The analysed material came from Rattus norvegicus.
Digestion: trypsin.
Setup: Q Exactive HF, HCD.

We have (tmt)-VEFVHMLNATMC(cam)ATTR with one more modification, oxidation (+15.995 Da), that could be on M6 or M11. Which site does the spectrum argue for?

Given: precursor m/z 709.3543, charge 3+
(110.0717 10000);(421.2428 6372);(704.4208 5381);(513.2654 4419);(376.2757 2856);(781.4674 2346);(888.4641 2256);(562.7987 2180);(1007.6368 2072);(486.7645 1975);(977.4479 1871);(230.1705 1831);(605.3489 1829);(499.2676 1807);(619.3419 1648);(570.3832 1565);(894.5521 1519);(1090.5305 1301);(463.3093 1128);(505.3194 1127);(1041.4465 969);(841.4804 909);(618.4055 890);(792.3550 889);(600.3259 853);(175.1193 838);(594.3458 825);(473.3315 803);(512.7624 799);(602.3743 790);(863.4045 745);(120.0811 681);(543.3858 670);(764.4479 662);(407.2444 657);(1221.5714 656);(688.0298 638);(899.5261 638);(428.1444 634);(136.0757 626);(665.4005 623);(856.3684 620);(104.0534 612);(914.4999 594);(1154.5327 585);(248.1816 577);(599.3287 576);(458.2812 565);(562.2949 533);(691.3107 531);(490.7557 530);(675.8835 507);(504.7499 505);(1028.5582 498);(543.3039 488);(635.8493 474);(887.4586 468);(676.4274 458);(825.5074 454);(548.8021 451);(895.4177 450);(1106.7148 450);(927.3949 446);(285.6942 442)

b(6)^2 at 486.7645, b(8)^2 at 600.3259 and y(9) at 1041.4465 can be matched with the modification on M11, but not with it on M6. The peptide is (tmt)-VEFVHMLNATM(ox)C(cam)ATTR, with the modification on M11.

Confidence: almost certain, 99%
Assigned peaks: {"175.1193": "y(1)", "856.3684": "y(7)", "927.3949": "y(8)", "1041.4465": "y(9)", "1154.5327": "y(10)", "458.2812": "b(2)", "605.3489": "b(3)", "704.4208": "b(4)", "841.4804": "b(5)", "421.2428": "b(5)^2", "486.7645": "b(6)^2", "543.3039": "b(7)^2", "600.3259": "b(8)^2", "635.8493": "b(9)^2", "863.4045": "y(8)-CH4SO", "977.4479": "y(9)-CH4SO", "1090.5305": "y(10)-CH4SO", "1221.5714": "y(11)-CH4SO", "676.4274": "a(4)", "104.0534": "imm(M)", "110.0717": "imm(H)", "120.0811": "imm(F)", "230.1705": "whole tag"}